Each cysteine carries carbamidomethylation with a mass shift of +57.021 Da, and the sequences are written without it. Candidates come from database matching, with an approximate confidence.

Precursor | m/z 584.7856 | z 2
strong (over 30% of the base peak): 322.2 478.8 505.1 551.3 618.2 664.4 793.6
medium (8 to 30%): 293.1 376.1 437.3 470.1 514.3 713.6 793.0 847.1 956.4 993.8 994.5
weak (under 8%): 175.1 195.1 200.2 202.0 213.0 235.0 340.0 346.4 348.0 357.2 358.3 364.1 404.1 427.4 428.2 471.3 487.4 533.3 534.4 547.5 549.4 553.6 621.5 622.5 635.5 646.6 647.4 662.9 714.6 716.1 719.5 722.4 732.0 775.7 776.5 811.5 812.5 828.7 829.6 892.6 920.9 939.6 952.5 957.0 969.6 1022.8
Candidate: (+27.99)-LAYEINDFR
Conf.: probable, 90%
Modifications: formylation on the N-terminus
Monoisotopic mass: 1167.5560 Da
Mass error: +0.5 ppm
Bond coverage: 8 of 8
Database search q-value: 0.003
Protein: Small ribosomal subunit protein bS6 (rpsF, P21468)
Organism: Bacillus subtilis
Peaks accounted for: y4 551.3 | y5 664.4 | b4 505.1 | b5 618.2 | y6 793.6 | y7++ 478.8 | y2 322.2 | y3 437.3 | b7 847.1 | b3 376.1 | y7 956.4 | b8 994.5 | y8++ 514.3 | y4-H2O 533.3 | a3 348.0 | y1 175.1 | b2-H2O 195.1 | b2 213.0

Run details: Species sampled: Bacillus subtilis subsp. subtilis str. 168. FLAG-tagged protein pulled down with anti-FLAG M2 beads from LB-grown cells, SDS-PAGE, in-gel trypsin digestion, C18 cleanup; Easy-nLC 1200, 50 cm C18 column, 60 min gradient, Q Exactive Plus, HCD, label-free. Experimental condition: strain: 168; material: cells; medium: LB; extract: anti-FLAG affinity pull-down, in-gel tryptic digest. Proteins were cut into peptides with trypsin. Acquisition instrument: Q Exactive Plus. MS2 resolution: low (0.5 m/z tolerance).